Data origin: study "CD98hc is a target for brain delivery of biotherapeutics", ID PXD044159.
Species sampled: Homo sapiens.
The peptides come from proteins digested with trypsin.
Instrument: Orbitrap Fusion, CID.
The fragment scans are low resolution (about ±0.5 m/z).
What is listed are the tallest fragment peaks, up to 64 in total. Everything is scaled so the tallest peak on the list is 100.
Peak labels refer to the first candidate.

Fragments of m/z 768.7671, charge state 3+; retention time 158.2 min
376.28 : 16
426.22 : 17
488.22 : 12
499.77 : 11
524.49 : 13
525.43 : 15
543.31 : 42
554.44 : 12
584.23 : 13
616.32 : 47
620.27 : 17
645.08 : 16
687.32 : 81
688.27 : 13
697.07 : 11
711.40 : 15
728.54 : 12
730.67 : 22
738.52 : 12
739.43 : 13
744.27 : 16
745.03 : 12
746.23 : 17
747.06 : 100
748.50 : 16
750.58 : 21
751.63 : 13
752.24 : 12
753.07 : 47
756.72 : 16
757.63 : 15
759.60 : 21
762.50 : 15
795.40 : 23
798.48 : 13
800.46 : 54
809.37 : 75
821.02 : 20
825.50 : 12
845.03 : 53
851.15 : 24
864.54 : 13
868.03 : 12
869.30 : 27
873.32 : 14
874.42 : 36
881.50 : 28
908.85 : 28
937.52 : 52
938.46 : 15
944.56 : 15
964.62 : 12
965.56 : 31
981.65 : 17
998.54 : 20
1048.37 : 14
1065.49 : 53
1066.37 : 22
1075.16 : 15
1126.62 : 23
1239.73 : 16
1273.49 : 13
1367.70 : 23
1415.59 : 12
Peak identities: [(488.22, "y4"), (616.32, "y6 +GA"), (687.32, "y7 +A"), (800.46, "y8 +L"), (937.52, "y9 +H"), (881.50, "y17++"), (981.65, "y19++ +SI"), (543.31, "b3 +(+229.16)-LSI"), (711.40, "b5 +PA"), (798.48, "b6 +S"), (998.54, "b8 +AE"), (1126.62, "b9 +Q"), (1239.73, "b10 +I"), (620.27, "b10++"), (1367.70, "b11 +Q"), (753.07, "b12++ +H"), (809.37, "b13++ +L"), (845.03, "b14++ +A"), (908.85, "b16++ +GA"), (965.56, "b17++ +I"), (864.54, "b15-H2O++"), (1065.49, "y10 or b19++"), (688.27, "y7 isotope"), (938.46, "y9 isotope")]
Assignment: (+229.16)-LSIPASAEQIQHLAGAIAER
Confidence: 0.99
Precursor mass error: -0.2 ppm
Intensity explained: 52%
Bond coverage: 13 of 19
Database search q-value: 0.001
Protein: Laminin subunit beta-2 (LAMB2, P55268)
Location: 1543-1562
Protein's organism: Homo sapiens
Neutral mass: 2303.279 Da
Cleavage: one end was not made by the enzyme
Order taken from the database: S2-I3, P4-A5, A7-E8, G15-A16, A18-R20